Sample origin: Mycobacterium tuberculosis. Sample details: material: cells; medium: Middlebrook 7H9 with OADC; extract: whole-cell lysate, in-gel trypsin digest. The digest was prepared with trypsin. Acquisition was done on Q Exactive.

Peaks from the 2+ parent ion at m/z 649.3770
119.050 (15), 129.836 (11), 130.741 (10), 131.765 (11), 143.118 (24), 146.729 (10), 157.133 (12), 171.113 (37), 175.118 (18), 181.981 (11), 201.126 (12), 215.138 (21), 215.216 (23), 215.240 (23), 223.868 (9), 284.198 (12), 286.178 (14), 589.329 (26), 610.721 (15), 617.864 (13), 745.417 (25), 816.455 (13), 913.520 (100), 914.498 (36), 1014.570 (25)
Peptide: VAITPAGVAELTR
Probability: 0.99
Close rivals: none close
Modifications: none
Elemental formula: C57H100N16O18
Precursor mass error: -0.5 ppm
Bonds covered: 7 of 12
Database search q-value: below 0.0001
Species: Mycobacterium tuberculosis
Precursor neutral mass: 1296.739 Da
Order taken from the database: V1-A2, G7-V8, A9-T12
Fragment annotation: {"a2": 143.118, "b2": 171.113, "y1": 175.118, "int. IT": 215.138, "b3": 284.198, "y5": 589.329, "y7": 745.417, "y8": 816.455, "y9": 913.520, "y10": 1014.570}